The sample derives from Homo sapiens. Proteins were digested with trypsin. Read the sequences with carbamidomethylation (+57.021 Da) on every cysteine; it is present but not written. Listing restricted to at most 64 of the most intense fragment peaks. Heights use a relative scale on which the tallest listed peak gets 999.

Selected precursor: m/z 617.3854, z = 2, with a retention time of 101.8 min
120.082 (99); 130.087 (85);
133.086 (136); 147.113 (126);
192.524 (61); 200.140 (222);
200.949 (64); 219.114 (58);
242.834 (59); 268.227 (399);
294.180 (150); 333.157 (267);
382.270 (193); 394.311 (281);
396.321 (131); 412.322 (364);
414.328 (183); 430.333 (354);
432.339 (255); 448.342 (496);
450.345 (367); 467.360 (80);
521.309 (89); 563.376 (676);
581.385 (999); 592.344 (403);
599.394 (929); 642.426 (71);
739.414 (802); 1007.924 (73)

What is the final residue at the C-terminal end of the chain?
Lysine (K)

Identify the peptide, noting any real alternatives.
1) [Myristoyl]-GNIFANLFK | 85%

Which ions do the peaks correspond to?
y1 = 147.11; y2 = 294.18; y4 = 521.31; y5 = 592.34; y6 = 739.41; b1 = 268.23; b2 = 382.27; b4 = 642.43; y1-NH3 = 130.09; a3 = 467.36; internal FAN = 333.16; imm(F) = 120.08

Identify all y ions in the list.
y1, y2, y4, y5 and y6.